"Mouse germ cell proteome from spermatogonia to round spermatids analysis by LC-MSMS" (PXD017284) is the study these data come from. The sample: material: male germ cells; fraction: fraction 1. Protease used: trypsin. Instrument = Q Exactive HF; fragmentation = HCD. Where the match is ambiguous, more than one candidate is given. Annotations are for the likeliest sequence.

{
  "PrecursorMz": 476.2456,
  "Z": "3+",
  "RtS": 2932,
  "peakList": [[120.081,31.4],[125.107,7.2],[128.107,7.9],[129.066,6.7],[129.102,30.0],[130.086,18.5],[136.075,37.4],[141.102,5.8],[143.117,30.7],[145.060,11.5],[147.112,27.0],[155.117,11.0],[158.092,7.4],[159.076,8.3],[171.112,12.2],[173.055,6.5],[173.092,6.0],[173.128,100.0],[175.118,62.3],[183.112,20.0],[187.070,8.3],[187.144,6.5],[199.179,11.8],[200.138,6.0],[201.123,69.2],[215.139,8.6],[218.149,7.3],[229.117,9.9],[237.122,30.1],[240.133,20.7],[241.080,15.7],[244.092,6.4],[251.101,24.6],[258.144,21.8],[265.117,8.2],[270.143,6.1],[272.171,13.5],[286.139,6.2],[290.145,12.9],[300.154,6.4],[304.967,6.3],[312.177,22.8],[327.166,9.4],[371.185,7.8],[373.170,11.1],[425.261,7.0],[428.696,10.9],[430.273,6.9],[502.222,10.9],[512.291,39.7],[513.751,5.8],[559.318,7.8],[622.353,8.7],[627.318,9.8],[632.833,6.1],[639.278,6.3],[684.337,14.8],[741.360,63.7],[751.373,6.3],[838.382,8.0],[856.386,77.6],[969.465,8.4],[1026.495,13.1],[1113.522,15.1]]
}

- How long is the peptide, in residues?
  The peptide has 14 residues.

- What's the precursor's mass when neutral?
  With 1.00728 as the proton mass, (m/z − 1.00728) × 3 = 1425.715 Da.

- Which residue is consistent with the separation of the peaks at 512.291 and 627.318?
  The residue matching the gap of 115.027 is aspartate (D), residue mass 115.027.

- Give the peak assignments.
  {"175.118": "y1 +R", "312.177": "y2 +H", "425.261": "y3 +I", "512.291": "y4 +S", "627.318": "y5 +D", "684.337": "y6 +G", "741.360": "y7 +G", "371.185": "y7(2+)", "856.386": "y8 +D", "428.696": "y8(2+)", "969.465": "y9 +L", "1026.495": "y10 +G", "513.751": "y10(2+)", "1113.522": "y11 +S", "201.123": "b2 +LS", "158.092": "y1-NH3", "838.382": "y8-H2O", "183.112": "b2-H2O", "173.128": "a2", "143.117": "internal-GL-CO", "145.060": "internal-SG", "171.112": "internal-GL", "173.055": "internal-DG", "229.117": "internal-LD", "240.133": "internal-LSG-H2O", "258.144": "internal-LSG", "286.139": "internal-GLD", "373.170": "internal-SGLD"}

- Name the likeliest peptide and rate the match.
  LSLSGLDGGDSIHR (firm, 99%)

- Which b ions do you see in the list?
  b2.

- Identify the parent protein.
  Ubiquitin carboxyl-terminal hydrolase 34 (Usp34, Q6ZQ93), residues 1717 to 1730.

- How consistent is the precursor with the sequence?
  Theoretical m/z = 476.2477, thus error = -4.4 ppm.